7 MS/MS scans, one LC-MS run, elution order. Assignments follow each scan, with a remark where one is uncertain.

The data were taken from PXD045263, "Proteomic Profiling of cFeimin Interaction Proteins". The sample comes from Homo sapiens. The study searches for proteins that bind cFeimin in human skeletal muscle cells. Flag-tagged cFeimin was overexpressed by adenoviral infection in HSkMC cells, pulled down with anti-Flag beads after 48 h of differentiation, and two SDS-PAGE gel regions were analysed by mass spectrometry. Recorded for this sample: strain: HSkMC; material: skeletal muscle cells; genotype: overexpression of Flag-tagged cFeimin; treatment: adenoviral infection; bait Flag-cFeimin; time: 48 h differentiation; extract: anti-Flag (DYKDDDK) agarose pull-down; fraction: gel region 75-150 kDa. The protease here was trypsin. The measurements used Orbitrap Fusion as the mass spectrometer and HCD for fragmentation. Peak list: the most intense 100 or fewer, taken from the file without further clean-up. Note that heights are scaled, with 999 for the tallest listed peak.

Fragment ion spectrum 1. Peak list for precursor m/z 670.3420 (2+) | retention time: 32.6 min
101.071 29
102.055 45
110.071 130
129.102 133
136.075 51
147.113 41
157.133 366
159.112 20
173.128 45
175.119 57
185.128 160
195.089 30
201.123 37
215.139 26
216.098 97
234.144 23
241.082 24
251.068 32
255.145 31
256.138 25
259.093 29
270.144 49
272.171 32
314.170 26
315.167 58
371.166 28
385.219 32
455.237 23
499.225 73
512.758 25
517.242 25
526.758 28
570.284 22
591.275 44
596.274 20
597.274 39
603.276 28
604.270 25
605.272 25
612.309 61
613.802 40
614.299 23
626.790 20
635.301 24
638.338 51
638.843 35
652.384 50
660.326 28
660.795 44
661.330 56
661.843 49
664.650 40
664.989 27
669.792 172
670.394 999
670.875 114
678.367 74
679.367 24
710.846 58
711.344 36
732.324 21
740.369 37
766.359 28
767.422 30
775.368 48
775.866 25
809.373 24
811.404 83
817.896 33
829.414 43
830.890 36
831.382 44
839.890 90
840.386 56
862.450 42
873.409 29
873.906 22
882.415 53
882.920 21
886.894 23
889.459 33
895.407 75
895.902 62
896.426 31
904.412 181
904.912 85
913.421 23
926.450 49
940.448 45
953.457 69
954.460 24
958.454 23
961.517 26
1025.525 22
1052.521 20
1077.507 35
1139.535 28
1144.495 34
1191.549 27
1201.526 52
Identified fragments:
  175.12 y1+
  272.17 y2+
  678.37 y6+
  926.45 y8+
  1025.53 y9+
  216.10 b2+
  315.17 b3+
  255.15 y2-NH3+
  862.45 y8-CH4SO+
  961.52 y9-CH4SO+
  661.33 p-H2O++
  110.07 H immonium
  679.37 y6+ 13C
Leading candidate: TNVVTM(ox)PTAHPR
Confidence: 0.65
Runners-up: none of these (0.35)

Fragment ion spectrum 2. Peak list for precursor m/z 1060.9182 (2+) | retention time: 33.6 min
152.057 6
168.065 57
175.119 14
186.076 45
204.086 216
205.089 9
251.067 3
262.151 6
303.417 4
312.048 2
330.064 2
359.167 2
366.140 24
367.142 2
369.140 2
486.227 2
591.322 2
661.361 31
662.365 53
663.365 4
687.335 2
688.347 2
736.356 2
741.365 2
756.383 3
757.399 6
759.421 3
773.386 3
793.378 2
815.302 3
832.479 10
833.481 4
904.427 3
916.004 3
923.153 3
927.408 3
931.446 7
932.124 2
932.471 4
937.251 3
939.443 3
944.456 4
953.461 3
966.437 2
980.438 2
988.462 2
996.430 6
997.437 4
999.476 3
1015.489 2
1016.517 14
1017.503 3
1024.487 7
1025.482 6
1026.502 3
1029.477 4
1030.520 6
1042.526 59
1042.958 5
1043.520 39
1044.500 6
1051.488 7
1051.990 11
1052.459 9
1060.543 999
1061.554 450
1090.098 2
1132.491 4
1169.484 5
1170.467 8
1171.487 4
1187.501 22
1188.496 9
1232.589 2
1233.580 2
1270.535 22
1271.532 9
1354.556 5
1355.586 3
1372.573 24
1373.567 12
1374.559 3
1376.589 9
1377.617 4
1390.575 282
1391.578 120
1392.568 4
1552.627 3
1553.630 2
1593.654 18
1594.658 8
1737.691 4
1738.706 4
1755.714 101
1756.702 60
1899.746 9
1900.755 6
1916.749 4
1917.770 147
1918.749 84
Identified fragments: none
Leading candidate: unknown

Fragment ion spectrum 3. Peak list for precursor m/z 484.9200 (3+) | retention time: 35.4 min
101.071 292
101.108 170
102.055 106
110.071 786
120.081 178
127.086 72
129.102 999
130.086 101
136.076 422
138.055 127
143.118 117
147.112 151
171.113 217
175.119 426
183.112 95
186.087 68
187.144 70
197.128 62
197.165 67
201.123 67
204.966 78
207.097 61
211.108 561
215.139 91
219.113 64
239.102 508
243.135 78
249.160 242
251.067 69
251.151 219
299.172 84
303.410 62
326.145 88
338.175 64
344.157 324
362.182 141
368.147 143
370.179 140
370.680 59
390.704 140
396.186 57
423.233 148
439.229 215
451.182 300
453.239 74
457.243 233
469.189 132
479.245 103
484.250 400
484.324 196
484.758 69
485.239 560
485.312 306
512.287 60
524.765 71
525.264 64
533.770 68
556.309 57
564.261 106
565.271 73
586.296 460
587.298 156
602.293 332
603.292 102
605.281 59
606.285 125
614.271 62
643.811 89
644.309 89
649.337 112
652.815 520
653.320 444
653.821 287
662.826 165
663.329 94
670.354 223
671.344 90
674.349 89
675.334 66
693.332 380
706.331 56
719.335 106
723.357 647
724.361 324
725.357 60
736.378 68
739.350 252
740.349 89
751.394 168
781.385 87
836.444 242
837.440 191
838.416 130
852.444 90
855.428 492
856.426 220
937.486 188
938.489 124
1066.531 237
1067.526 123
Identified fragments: none
Leading candidate: unassigned

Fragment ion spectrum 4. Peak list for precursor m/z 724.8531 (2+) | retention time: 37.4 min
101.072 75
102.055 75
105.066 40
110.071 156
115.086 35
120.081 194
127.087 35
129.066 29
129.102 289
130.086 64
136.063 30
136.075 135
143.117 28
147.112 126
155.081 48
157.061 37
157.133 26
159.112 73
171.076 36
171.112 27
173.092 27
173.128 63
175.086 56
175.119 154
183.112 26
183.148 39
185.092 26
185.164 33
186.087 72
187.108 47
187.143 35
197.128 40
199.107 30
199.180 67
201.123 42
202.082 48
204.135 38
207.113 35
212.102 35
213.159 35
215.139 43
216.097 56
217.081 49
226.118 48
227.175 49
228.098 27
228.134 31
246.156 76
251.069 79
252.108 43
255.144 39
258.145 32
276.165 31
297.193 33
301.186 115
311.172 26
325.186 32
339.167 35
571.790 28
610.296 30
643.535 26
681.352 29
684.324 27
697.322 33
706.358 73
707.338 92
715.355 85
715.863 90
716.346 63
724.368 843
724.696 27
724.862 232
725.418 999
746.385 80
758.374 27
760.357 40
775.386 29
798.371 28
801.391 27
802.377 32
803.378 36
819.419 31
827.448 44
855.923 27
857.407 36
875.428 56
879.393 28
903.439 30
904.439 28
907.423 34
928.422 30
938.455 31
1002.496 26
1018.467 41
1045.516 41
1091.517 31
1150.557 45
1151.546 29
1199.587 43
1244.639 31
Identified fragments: none
Leading candidate: no peptide assigned

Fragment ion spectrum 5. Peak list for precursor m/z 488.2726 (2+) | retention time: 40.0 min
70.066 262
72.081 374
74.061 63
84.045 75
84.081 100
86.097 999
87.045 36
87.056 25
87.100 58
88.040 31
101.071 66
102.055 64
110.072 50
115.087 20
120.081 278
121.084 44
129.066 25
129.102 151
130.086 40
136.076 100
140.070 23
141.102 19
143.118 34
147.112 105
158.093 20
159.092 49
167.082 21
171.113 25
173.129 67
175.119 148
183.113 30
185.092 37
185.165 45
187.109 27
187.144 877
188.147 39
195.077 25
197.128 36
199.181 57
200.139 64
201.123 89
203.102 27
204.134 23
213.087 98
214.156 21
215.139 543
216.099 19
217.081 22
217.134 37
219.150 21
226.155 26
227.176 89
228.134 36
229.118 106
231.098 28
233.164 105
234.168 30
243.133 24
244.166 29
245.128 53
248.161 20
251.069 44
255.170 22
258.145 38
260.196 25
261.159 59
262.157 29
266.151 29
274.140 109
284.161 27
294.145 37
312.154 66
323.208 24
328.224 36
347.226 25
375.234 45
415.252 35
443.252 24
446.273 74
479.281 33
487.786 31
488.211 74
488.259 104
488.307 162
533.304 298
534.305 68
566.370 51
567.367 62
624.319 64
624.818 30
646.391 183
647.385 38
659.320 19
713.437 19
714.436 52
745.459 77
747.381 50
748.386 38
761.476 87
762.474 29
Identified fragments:
  175.12 y1+
  375.23 y3+
  446.27 y4+
  533.30 y5+
  646.39 y6+
  745.46 y7+
  231.10 b2+
  443.25 b4+
  158.09 y1-NH3+
  245.13 y2-NH3+
  213.09 b2-H2O+
  312.15 b3-H2O+
  102.06 a1+
  203.10 a2+
  72.08 V immonium
  74.06 T immonium
  84.05 E-H2O immonium
  86.10 L/I immonium
  87.10 L/I immonium 13C
  534.31 y5+ 13C
Leading candidate: ETVLSALSR
Confidence: 0.75
Runners-up: none of these (0.25)

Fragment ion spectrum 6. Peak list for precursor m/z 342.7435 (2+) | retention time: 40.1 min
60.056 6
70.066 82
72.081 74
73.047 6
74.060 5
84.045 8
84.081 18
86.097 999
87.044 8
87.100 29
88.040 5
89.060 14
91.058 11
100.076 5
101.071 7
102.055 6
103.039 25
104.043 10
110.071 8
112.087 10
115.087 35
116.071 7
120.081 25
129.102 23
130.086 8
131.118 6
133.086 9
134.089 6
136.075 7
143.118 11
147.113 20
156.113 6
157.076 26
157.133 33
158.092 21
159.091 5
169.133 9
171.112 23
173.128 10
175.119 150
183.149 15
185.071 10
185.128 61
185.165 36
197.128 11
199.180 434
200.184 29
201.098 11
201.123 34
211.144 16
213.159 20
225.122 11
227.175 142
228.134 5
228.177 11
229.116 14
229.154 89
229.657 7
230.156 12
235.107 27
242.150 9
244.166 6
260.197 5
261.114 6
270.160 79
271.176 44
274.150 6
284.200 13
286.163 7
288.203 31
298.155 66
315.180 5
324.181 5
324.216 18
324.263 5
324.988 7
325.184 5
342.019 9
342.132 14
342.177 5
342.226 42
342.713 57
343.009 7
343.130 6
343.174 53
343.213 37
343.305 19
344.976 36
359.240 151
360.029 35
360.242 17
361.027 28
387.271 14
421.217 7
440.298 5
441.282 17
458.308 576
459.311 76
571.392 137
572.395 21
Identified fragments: none
Leading candidate: unknown

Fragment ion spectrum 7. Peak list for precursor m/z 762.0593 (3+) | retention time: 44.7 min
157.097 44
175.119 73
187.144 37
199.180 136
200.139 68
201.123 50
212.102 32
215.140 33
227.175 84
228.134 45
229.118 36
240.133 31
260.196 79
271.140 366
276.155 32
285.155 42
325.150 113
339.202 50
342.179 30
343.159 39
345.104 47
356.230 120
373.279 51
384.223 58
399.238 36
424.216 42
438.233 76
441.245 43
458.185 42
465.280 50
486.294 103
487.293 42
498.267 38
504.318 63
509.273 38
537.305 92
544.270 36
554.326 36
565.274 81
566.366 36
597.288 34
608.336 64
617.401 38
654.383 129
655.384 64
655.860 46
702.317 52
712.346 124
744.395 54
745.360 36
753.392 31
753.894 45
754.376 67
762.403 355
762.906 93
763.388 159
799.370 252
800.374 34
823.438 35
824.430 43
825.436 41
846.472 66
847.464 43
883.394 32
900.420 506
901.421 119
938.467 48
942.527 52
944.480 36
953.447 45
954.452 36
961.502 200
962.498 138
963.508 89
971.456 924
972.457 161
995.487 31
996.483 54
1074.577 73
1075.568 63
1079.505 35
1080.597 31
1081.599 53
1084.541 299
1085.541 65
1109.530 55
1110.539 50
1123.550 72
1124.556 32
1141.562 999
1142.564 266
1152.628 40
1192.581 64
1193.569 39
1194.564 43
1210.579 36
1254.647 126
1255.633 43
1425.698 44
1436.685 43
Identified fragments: none
Leading candidate: no reliable match
Several fragments fit a peptide of similar m/z: VGNLGLATSFFNER/2 at m/z 762.90, with b2+ 157.10, y1+ 175.12, b3+ 271.14, b4+ 384.22, b5+ 441.25, b6+ 554.33, y4+ 565.27, y5+ 712.35, y6+ 799.37, y7+ 900.42, y8+ 971.46, y9+ 1084.54, y10+ 1141.56, y11+ 1254.65